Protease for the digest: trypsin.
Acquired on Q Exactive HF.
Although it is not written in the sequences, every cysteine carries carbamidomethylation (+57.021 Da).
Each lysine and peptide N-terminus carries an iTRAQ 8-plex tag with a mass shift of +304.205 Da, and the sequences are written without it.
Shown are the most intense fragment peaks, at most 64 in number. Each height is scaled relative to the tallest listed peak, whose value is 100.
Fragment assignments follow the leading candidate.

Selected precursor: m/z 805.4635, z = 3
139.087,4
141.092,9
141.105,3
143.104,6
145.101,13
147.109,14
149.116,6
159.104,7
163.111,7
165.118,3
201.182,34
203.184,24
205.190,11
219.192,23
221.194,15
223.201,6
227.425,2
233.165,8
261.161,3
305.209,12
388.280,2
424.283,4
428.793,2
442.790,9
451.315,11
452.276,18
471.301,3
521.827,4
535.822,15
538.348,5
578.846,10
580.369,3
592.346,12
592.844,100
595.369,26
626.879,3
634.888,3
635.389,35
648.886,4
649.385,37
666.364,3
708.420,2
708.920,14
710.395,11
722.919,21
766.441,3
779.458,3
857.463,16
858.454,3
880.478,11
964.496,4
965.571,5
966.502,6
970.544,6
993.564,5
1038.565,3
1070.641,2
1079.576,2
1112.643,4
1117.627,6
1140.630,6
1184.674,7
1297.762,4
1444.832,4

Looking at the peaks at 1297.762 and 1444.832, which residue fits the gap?
Observed 147.070, residue mass 147.068, matched to phenylalanine (F).

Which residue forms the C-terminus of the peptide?
Lysine, symbol K.

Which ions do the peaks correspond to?
y1 +K (451.315); y2 +S (538.348); y3 +G (595.369); y4 +D (710.395); y5 +F (857.463); y6 +I (970.544); b1 +F (452.276); b2^2 +K (442.790); b3^2 +G (471.301); b4 +E (1070.641); b4^2 (535.822); b5 +N (1184.674); b5^2 (592.844); b6 +I (1297.762); b6^2 (649.385); b7 +F (1444.832); b7^2 (722.919); b8^2 +I (779.458); y2-NH3^2 (261.161); a1 (424.283); intact tag (305.209)

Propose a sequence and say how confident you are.
FKGENIFIFDGSK
Conf.: firm

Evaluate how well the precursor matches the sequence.
Taking 805.4664 as the calculated m/z, the error equals -3.6 ppm.

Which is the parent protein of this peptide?
Leukocyte surface antigen CD47 (A0A8C2NAV0), residues 54 to 66 (other genes whose proteins hold it: 6).

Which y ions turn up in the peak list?
y1, y2, y3, y4, y5 and y6.